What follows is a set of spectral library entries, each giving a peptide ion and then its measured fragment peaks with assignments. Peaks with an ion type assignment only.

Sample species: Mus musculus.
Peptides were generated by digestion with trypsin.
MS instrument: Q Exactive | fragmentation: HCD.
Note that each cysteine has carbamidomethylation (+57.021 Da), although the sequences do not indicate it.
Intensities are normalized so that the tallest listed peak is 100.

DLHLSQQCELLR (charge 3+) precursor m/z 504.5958
110.0715	100	imm H
133.0439	28	imm C(cam)
175.1193	82	y1
201.1235	50	a2
288.2029	50	y2
347.6808	30	b6(2+)
366.1787	60	b3
401.2871	57	y3
479.2584	22	b4
530.3345	67	y4
548.2844	17	b5-18
566.2915	26	b5
690.3594	80	y5
818.4099	20	y6
822.4052	77	b7
Confidence: secure

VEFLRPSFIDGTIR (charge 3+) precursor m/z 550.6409
120.0808	35	imm F
175.1189	25	y1
187.1441	8	internal-TI-28
201.1234	59	a2
207.1128	39	internal-SF-28
215.1385	5	internal-TI
229.1180	33	b2
235.1070	10	internal-SF
277.1181	5	internal-EF
446.2732	35	y4
561.2997	24	y5
637.8656	11	y11(2+)
674.3815	6	y6
702.8939	4	y12-17(2+)
711.3984	100	y12(2+)
725.4047	6	b6-17
766.9136	7	y13-18(2+)
775.9202	50	y13(2+)
812.4232	21	b7-17
948.5283	5	a8
976.5226	17	b8
1005.5337	11	y9
Confidence: secure

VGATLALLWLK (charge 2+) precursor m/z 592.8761
84.0810	13	imm K-17
86.0966	100	imm L/I
129.1024	26	a2
130.0868	13	y1-17
145.0970	6	internal-AT-28
147.1127	30	y1
157.0972	76	b2
159.0915	10	imm W
173.0924	10	internal-AT
185.1280	9	internal-LA
212.1028	11	internal-GAT-18
228.1340	28	b3
230.1145	11	internal-GAT
260.1969	16	y2
298.2131	7	internal-LAL
300.1731	9	internal-LW
311.1721	14	b4-18
329.1822	9	b4
343.1972	6	internal-GATL
424.2552	7	b5-18
446.2764	28	y3
484.2906	8	internal-ALLW
559.3593	20	y4
672.4457	17	y5
743.4806	51	y6
856.5660	22	y7
957.6112	21	y8
1028.6442	9	y9
1085.6713	26	y10
Confidence: secure

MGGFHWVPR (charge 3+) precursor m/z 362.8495
104.0531	100	imm M
110.0715	79	imm H
112.0872	3	imm R-17
120.0810	31	imm F
159.0916	16	imm W
175.1189	21	y1
255.1452	14	y2-17
257.1407	2	internal-FH-28
270.6504	3	y4-17(2+)
272.1718	34	y2
285.1358	4	internal-FH
296.1507	3	internal-HW-28
324.1461	6	internal-HW
347.6927	37	y5(2+)
371.2400	21	y3
399.1797	9	b7-18(2+)
421.2307	3	y6(2+)
449.7384	5	y7(2+)
478.2489	29	y8(2+)
557.3220	46	y4
694.3826	9	y5
Confidence: secure

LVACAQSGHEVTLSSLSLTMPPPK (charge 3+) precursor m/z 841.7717
185.1649	36	a2
201.1235	8	internal-VT
213.1601	32	b2
215.1388	7	internal-TL
232.0746	5	internal-AC
244.1654	11	y2
341.2184	26	y3
438.2713	100	y4
569.3131	10	y5
618.2964	12	b12-18(2+)
627.3022	9	b12(2+)
670.3578	7	y6
674.8295	5	b13-18(2+)
675.3306	5	b13-17(2+)
683.8434	5	b13(2+)
762.3624	5	b15-17(2+)
783.4398	10	y7
870.4737	28	y8
983.5569	5	y9
1040.5294	5	y20(2+)
1070.5909	12	y10
1120.5499	7	y21(2+)
1152.5354	12	b11
1156.0668	16	y22(2+)
1157.6267	16	y11
1253.6042	8	b12
Confidence: secure

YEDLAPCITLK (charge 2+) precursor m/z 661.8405
102.0549	7	imm E
129.1021	14	y1-18
130.0861	6	y1-17
136.0756	100	imm Y
147.1127	13	y1
201.1232	7	internal-DL-28
229.1172	7	internal-DL
245.0770	5	internal-ED
258.0911	9	internal-PC
265.1181	46	a2
293.1131	27	b2
300.1566	7	internal-DLA
361.2446	7	y3
371.1735	7	internal-PCI
408.1398	36	b3
429.1962	5	internal-EDLA
731.4129	51	y6
802.4501	24	y7
1030.5569	27	y9
Confidence: secure